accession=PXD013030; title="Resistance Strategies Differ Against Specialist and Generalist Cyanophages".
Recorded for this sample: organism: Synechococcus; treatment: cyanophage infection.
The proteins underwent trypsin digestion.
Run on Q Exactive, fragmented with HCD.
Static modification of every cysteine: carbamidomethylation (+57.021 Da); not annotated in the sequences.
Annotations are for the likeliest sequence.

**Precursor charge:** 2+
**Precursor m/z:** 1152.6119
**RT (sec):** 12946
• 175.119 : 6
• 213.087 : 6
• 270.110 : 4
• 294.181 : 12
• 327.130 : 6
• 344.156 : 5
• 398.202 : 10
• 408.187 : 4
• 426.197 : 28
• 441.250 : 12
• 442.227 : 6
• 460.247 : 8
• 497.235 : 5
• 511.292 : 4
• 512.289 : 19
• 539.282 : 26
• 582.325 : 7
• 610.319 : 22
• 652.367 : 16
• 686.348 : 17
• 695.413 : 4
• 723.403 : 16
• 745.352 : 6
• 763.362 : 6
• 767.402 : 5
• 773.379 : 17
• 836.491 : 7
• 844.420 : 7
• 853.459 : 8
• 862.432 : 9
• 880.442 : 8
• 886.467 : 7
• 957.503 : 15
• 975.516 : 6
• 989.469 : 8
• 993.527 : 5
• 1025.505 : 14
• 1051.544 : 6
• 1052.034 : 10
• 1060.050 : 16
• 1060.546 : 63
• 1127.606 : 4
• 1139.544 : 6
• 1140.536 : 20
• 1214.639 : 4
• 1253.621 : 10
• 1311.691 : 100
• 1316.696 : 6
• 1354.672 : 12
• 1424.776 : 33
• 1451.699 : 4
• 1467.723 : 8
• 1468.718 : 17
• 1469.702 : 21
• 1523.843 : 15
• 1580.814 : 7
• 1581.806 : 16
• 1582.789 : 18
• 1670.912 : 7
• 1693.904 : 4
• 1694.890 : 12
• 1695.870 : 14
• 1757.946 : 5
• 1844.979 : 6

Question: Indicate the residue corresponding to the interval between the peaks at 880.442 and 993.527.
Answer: The match is leucine or isoleucine (L/I): gap 113.085, residue mass 113.084.

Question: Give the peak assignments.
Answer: 175.119: y1, 686.348: y6, 773.379: y7, 886.467: y8, 957.503: y9, 1127.606: y11, 1214.639: y12, 1311.691: y13, 1424.776: y14, 1523.843: y15, 1670.912: y16, 1757.946: y17, 880.442: b9, 993.527: b10, 1844.979: b19, 442.227: b5-H2O, 763.362: b8-H2O, 862.432: b9-H2O, 975.516: b10-H2O

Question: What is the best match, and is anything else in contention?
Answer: TSSLASSFVLPSGIALSPEGLDR [99%]

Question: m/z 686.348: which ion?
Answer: The signal at m/z 686.348 corresponds to y6, namely the last 6 residues (PEGLDR), charge 1+.

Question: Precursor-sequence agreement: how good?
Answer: Error +3.6 ppm vs. calculated m/z 1152.6077.